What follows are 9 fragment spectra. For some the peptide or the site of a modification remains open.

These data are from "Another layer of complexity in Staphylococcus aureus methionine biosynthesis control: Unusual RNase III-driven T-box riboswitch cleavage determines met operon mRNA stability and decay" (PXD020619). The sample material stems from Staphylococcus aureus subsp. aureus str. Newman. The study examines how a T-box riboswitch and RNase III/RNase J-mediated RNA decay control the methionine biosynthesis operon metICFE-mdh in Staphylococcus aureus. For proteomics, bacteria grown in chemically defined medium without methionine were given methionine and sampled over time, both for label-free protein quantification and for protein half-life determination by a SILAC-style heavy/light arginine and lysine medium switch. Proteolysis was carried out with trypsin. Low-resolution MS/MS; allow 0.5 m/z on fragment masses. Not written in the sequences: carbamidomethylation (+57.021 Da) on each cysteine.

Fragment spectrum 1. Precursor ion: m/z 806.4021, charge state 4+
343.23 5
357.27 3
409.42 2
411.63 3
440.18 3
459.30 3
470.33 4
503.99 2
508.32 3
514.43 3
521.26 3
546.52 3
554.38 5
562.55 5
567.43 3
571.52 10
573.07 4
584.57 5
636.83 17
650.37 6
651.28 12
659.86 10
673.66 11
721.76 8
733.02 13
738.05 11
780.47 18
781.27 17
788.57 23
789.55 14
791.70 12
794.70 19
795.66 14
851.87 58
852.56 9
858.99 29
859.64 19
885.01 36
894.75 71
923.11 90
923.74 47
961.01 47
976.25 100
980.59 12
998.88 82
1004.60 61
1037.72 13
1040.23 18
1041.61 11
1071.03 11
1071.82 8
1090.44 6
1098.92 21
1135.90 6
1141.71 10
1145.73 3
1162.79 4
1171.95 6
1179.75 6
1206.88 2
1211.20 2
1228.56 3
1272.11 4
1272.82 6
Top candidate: LNEINSDIQNMYAENQGLLETDKTIIDK (about even, 45%); alternatively INEINSDIQNMYAENQGLLETDKTIIDK (about even, 45%)
Observed mass: 3221.579 Da
Peak identities for the leading candidate: b10(2+) or y5-18 571.52; b11(2+) 636.83; y17(3+) 651.28; y12(2+) 673.66; y19(3+) 733.02; y14(2+) 794.70; y22(3+) 851.87; y15(2+) 858.99; y16(2+) 894.75; y17(2+) 976.25; y18(2+) 1041.61; y19(2+) 1098.92; b10 1141.71; b20(2+) 1145.73; y20(2+) 1162.79

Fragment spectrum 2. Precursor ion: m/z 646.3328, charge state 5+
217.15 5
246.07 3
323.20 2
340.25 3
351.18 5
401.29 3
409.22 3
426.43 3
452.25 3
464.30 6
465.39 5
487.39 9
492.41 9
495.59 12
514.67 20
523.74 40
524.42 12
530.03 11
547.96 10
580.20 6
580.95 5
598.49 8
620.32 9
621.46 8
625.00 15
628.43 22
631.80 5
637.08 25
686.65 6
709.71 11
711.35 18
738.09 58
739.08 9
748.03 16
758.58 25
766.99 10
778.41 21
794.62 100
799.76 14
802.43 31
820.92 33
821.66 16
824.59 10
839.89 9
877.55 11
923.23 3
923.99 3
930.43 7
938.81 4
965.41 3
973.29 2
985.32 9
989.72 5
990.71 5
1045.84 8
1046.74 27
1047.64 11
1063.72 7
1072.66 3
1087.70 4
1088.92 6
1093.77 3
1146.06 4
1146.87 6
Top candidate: KLEHQDRIDIPELPEDAGSFLIIHQGEQ (highly likely, 90%)
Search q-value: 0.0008 | Observed mass: 3226.628 Da
Peak identities: y5-18 580.20; b10(2+) 625.00; y6 711.35; b12(2+) 738.09; b13(2+) 794.62; b21(3+) 802.43; y15(2+) 820.92; y7 824.59; b22(3+) 839.89; y16(2+) 877.55; b19(2+) 1072.66; b20(2+) 1146.06

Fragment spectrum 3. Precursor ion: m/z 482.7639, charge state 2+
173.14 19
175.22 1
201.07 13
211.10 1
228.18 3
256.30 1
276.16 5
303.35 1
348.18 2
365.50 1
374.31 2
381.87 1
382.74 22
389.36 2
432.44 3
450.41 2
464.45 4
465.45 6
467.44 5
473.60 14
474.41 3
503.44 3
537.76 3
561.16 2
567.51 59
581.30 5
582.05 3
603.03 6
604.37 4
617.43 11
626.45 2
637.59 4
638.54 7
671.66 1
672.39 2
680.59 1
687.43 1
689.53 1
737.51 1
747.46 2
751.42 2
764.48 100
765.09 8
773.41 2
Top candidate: TVFNNLTR (almost certain, 99%)
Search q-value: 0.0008 | Protein match: Uncharacterized protein (NWMN_0526, A0A0H3K768) | Observed mass: 963.513 Da
Peak identities: a2 173.14; b2 201.07; y2 276.16; b3 348.18; y6(2+) 382.74; y3 389.36; y7(2+) 432.44; precursor-18(2+) 473.60; y4 503.44; y5 617.43; y6 764.48

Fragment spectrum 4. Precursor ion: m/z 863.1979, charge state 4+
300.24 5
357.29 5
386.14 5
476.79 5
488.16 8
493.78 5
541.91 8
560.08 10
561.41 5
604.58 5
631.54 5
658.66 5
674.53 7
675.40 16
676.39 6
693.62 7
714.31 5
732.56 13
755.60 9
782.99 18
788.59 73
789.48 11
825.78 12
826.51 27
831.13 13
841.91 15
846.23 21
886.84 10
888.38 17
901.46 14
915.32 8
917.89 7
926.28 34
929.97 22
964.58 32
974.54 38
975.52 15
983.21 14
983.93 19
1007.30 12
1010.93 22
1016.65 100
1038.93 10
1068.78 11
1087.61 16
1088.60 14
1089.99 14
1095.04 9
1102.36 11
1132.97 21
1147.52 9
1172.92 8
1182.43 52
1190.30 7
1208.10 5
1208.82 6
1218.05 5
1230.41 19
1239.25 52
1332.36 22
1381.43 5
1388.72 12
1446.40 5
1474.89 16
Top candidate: VAGNYAASLLAQTNANKLGYDQVLWLDGVEQK (highly likely, 90%)
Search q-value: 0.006 | Protein match: Probable branched-chain-amino-acid aminotransferase (ilvE, P63512) | Observed mass: 3448.762 Da
Peak identities: y6 675.40; y6 isotope 676.39; y7 788.59; y7 isotope 789.48; y14(2+) 825.78; y22(3+) 831.13; b18(2+) 901.46; b19(2+) 929.97; y8 974.54; y8 isotope 975.52; b20(2+) 1010.93; y18(2+) 1038.93; b21(2+) 1068.78; y9 1087.61; y9 isotope 1088.60; b22(2+) 1132.97; b23(2+) 1182.43; b26(2+) 1388.72

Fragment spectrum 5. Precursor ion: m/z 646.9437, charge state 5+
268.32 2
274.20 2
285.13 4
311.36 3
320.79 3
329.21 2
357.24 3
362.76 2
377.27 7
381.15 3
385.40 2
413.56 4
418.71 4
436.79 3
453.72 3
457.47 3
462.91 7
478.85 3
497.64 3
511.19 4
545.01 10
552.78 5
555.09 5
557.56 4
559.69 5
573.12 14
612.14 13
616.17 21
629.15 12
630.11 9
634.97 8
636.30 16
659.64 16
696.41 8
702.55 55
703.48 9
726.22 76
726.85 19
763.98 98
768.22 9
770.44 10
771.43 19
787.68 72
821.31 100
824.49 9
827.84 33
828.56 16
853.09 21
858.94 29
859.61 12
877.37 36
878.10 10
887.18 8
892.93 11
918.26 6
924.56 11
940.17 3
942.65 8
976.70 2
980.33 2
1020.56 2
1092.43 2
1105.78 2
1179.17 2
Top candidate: VKTNLTLTAIAEAEKIEATDEDIDKELEK (almost certain, 99%)
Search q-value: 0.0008 | Protein match: Trigger factor (tig, A6QHK9) | Observed mass: 3229.682 Da
Peak identities: y17(3+) 659.64; y18(3+) 702.55; y19(3+) 726.22; y20(3+) 763.98; y13(2+) 768.22; b7 770.44; y21(3+) 787.68; y22(3+) 821.31; y14(2+) or b23(3+) 824.49; y23(3+) 858.94; b9-18 924.56; b9 942.65

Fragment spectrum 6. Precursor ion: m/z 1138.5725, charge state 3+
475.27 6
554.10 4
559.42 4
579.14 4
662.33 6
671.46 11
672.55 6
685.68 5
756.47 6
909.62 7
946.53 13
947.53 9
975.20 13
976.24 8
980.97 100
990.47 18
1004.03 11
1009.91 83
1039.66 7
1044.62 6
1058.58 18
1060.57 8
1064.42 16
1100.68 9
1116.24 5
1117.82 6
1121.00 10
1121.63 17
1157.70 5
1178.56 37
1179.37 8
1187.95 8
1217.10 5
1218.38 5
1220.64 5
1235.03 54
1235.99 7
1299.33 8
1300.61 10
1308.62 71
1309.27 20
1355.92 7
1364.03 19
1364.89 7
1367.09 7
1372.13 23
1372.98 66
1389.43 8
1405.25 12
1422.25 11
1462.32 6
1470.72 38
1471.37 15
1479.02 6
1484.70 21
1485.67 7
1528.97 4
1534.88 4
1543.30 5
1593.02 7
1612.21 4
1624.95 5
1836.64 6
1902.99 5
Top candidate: [Gln->pyro-Glu]-QLYSPVQFINSTEWLIDQGVDHFIEIGPGK (highly likely, 90%)
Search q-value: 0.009 | Observed mass: 3412.696 Da
Peak identities: b4 475.27; b6 671.46; b6 isotope 672.55; y14(2+) 756.47; b8 946.53; b8 isotope 947.53; y26(3+) 980.97; b17(2+) or y27(3+) 1009.91; y20(2+) 1121.00; y21(2+) 1178.56; y22(2+) 1235.03; y23-18(2+) 1299.33; y23(2+) 1308.62; y24(2+) 1372.13; y26(2+) 1470.72; b26(2+) 1528.97; y15 1624.95; b16 1902.99

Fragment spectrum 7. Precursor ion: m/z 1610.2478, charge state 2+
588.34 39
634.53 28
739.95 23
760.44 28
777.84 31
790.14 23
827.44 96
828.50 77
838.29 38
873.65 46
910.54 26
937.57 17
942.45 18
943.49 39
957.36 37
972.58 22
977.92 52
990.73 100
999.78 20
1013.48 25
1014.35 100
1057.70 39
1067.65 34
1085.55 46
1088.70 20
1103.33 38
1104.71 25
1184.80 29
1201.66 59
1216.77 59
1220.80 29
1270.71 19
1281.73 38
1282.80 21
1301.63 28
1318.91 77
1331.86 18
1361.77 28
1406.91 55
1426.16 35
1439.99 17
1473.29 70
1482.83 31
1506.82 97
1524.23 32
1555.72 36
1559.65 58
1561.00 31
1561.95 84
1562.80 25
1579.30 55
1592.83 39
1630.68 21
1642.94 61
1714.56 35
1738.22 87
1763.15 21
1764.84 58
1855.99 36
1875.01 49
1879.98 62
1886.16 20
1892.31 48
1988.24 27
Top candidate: AAMNADTDGLAGLQQMAGDATLLYYTTDEAK (highly likely, 90%)
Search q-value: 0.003 | Protein match: 1,4-dihydroxy-2-naphthoyl-CoA synthase (menB, Q99V48) | Observed mass: 3218.481 Da
Peak identities: b8 790.14; y7 827.44; b10-18 942.45; b10-17 943.49; y8-18 972.58; y8 990.73; b11-18 1013.48; b12 1088.70; b13-17 1184.80; b13 1201.66; y10 1216.77; a14 1301.63; y14 1561.00; y16 1763.15

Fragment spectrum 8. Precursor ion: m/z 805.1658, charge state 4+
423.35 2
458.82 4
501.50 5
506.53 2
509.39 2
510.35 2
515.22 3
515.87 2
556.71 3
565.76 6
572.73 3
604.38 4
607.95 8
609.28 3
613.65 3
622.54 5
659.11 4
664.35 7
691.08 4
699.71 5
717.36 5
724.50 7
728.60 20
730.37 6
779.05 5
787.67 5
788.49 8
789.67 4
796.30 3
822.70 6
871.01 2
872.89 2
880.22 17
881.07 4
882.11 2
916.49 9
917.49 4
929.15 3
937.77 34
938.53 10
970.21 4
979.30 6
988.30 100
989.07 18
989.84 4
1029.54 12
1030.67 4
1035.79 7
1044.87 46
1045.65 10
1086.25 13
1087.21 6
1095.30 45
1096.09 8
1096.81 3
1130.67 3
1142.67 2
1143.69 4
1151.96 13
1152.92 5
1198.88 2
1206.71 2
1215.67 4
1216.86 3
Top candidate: MKDTQLAQITLTDDSTGAIANPIHLSTAYK (almost certain, 99%)
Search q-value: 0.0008 | Protein match: homocysteine desulfhydrase (NWMN_0351, A0A0H3KEB2) | Observed mass: 3216.634 Da
Peak identities: b5 604.38; y11(2+) 607.95; b6 717.36; y14(2+) 728.60; b7 788.49; b7 isotope 789.67; y17(2+) 880.22; b8 916.49; b8 isotope 917.49; y18(2+) 937.77; y19(2+) 988.30; y9 or b9 1029.54; y20(2+) 1044.87; b21-18(2+) or y21-18(2+) 1086.25; y21(2+) or b21(2+) 1095.30; b10 1130.67; y22(2+) 1151.96

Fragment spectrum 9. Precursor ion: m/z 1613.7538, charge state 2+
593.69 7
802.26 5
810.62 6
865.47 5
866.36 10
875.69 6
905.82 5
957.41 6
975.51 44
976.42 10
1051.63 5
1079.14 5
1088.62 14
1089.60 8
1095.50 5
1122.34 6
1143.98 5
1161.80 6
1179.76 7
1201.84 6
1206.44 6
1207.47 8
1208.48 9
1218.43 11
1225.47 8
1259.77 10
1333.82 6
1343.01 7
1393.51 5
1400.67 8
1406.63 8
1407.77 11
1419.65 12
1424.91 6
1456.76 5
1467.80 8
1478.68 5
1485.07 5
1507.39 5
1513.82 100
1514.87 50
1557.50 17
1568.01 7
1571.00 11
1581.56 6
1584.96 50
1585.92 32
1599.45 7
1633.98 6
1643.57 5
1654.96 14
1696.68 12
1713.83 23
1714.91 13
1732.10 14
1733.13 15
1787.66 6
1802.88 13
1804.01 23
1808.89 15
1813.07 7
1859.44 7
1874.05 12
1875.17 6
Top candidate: NPDNYFMDVEQAAFAPTNIIPGLDFSPDK (highly likely, 90%)
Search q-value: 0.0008 | Protein match: Catalase (katA, Q99UE2) | Observed mass: 3225.493 Da
Peak identities: b7-17 865.47; y9 975.51; y9 isotope 976.42; y10 1088.62; y10 isotope 1089.60; y11 1201.84; b10-18 1207.47; b10-17 1208.48; b10 1225.47; b12-18 1406.63; a13 1467.80; b13-17 1478.68; y14 1513.82; y14 isotope 1514.87; y15 1584.96; y15 isotope 1585.92; b15-17 1696.68; b15 1713.83; y16 1732.10; y16 isotope 1733.13; y17 1802.88; y18 1874.05; y18 isotope 1875.17